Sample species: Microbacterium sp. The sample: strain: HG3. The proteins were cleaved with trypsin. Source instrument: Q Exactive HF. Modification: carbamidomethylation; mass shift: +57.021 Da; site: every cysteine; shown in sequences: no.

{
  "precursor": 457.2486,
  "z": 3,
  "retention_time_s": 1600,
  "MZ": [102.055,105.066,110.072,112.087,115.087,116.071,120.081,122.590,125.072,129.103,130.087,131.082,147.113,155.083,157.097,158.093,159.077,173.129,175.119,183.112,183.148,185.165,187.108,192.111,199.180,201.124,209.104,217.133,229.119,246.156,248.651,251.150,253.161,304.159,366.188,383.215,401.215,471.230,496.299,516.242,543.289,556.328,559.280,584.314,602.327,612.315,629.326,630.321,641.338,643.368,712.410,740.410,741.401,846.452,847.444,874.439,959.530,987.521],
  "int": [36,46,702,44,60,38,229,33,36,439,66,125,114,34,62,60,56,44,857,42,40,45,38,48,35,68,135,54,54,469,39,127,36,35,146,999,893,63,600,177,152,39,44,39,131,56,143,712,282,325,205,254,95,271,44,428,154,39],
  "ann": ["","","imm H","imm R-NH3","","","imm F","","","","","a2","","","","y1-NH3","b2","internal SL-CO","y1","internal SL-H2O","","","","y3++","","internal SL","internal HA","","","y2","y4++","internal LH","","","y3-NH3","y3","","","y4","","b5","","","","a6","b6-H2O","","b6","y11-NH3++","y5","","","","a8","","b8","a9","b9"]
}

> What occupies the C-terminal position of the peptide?
R, that is, arginine.

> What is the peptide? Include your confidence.
ASLRDSPFLHAR 99%
Probable co-eluting peptide: ANREIGVLDPER, 3+, precursor 456.91. Ions: y2 304.16; y3 401.22; b4 471.23; y4 516.24; b5 584.31; y5 629.33; b7 740.41